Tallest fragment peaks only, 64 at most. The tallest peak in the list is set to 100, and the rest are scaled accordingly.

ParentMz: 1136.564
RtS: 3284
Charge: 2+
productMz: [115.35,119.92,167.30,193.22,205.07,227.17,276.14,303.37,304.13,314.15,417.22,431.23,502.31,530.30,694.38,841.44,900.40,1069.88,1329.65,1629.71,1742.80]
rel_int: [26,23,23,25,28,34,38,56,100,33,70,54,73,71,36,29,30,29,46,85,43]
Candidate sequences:
* LIM[Oxidation]GVIGDQGDSTQFAEYIAK (probable, 90%)
Modified residues: oxidation on M3
Molecular formula: C100H158N24O34S
Backbone bonds with an ion: 7 of 20
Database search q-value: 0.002
Neutral mass: 2271.113 Da
Peak annotations: 694.38 = y6, 841.44 = y7, 1329.65 = y12, 1629.71 = y15, 1742.80 = y16, 227.17 = b2, 431.23 = b4, 530.30 = b5, 502.31 = a5, 417.22 = internal-IM[Oxidation]GV

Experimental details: The digest was prepared with trypsin. The fragmentation method was HCD, and the measurements were made on Q Exactive.